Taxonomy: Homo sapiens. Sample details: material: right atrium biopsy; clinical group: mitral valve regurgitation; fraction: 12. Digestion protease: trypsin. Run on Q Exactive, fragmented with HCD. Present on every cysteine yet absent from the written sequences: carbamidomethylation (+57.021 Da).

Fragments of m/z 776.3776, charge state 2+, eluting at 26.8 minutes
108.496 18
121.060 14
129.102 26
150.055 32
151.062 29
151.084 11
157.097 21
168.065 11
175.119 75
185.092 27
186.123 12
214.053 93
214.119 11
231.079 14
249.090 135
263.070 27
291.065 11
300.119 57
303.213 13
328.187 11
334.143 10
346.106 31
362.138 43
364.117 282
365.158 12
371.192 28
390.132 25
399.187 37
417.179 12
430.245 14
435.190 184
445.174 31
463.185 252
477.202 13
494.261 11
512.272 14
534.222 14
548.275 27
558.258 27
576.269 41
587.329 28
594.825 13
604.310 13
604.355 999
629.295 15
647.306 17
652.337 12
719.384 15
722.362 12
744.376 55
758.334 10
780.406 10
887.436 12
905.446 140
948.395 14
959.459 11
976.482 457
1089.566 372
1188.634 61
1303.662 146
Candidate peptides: {"TM(+15.99)DVIAEGDPGFKR": 0.99}
Modifications: oxidation on M2
Chemical formula: C66H106N18O23S
Precursor error: +0.5 ppm
Cleavages seen: 9 of 13
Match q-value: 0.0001
Order taken from the database: T1-M2, E7-G8, P10-F12
Fragment assignments: {"y1": 175.119, "y2": 303.213, "y5": 604.355, "y6": 719.384, "y8": 905.446, "y9": 976.482, "y10": 1089.566, "y11": 1188.634, "y11(2+)": 594.825, "y12": 1303.662, "y12(2+)": 652.337, "b2": 249.090, "b3": 364.117, "b4": 463.185, "b5": 576.269, "b6": 647.306, "b9": 948.395, "y5-17": 587.329, "y8-18": 887.436, "y9-17": 959.459, "b2-64": 185.092, "b2-18": 231.079, "b3-64": 300.119, "b3-18": 346.106, "b4-64": 399.187, "b4-18": 445.174, "b5-64": 512.272, "b5-18": 558.258, "b6-18": 629.295, "b7-18": 758.334, "a4": 435.190, "a5": 548.275, "parent-64(2+)": 744.376, "int M(+15.99)D": 263.070, "int DVI": 328.187, "int M(+15.99)DV": 362.138, "int IAEG": 371.192, "int DPGF": 417.179, "int PGFK": 430.245}